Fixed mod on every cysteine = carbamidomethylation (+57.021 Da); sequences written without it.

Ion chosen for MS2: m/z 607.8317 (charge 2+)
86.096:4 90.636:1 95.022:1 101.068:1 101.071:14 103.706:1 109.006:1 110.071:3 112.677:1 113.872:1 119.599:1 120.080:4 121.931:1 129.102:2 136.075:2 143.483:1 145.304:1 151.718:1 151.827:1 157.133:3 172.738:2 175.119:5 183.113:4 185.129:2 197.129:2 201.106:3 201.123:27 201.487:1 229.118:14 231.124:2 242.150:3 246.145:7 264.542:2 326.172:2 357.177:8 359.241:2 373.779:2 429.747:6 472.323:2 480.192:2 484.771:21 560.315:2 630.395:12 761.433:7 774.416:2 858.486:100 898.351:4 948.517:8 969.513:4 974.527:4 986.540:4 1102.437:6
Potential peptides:
- DLQPMGTLLAR (confidence 0.99)
Mods: none
Calculated mass: 1213.6489 Da
Precursor mass error: -0.0 ppm
Matched intensity: 75%
Bonds covered: 8 of 10
Observed mass: 1213.649 Da
Residues whose order the peaks leave open: D1-L2, G6-T7
Explained peaks:
175.119,y1+
359.241,y3+
472.323,y4+
630.395,y6+
761.433,y7+
858.486,y8+
429.747,y8++
986.540,y9+
229.118,b2+
357.177,b3+
969.513,b9+
484.771,y9-H2O++
201.123,a2+
157.133,int LA-CO
185.129,int LA
242.150,int LQ
86.096,L/I immonium
101.071,Q immonium

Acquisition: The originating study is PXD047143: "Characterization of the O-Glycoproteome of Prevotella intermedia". Species: Prevotella intermedia ATCC 25611 = DSM 20706. Sample conditions: strain: ATCC 25611. Cleaved with trypsin. Instrument: Orbitrap Fusion Lumos.